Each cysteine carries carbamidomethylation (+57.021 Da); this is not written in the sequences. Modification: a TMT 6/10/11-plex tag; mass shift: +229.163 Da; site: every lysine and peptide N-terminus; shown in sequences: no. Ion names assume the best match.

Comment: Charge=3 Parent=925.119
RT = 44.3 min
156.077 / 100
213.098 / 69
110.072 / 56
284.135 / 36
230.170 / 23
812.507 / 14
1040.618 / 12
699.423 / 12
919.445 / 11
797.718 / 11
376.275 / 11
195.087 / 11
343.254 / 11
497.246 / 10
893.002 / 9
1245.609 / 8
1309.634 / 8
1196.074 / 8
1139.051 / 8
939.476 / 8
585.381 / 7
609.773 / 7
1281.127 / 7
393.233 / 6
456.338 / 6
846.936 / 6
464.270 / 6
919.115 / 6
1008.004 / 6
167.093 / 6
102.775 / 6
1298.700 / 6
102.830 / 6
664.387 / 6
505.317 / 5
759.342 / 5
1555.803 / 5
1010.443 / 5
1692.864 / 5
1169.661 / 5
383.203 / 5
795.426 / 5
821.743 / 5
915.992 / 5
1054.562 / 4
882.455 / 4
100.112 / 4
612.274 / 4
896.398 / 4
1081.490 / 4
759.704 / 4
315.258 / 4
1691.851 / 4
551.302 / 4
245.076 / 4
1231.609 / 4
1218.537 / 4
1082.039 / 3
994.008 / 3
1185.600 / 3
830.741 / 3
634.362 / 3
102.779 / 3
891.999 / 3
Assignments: 110.07 (imm(H)), 156.08 (y(1)), 195.09 (y(2)-H2O), 213.10 (y(2)), 230.17 (cleaved tag), 245.08 (DE internal), 284.14 (y(3)), 315.26 (a(1)), 343.25 (b(1)), 383.20 (y(4)), 456.34 (b(2)), 497.25 (y(5)), 585.38 (b(3)), 609.77 (y(11)++), 612.27 (y(6)), 699.42 (b(4)), 759.34 (y(7)), 812.51 (b(5)), 846.94 (b(12)++), 882.46 (b(13)++), 896.40 (y(8)), 919.12 (prec-H2O+++), 919.45 (prec-NH3+++), 939.48 (b(14)++), 1008.00 (b(15)++), 1010.44 (y(9)), 1040.62 (b(7)), 1139.05 (b(17)++), 1169.66 (b(8)), 1196.07 (b(18)++), 1218.54 (y(11)), 1245.61 (b(19)++), 1281.13 (b(20)++), 1298.70 (b(9)), 1309.63 (b(21)++), 1555.80 (b(11)), 1692.86 (b(12))
Likeliest peptide: LLENIIDEEQEHANHFDNVAGH
Confidence: very strong, 99%
Mods: only the fixed ones; Theoretical neutral mass: 2772.3306 Da; Cleavages seen: 19 of 21; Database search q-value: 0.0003; Taxon: Oceanidesulfovibrio marinus; Order not shown by the fragments: I6-D7, Q10-E11

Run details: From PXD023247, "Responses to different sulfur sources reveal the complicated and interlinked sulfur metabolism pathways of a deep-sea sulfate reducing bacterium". The analysed material came from Oceanidesulfovibrio marinus. Sample details: run type: fraction series; strain: CS1; material: cells. The digesting enzyme was trypsin. Acquired on Q Exactive Plus with HCD.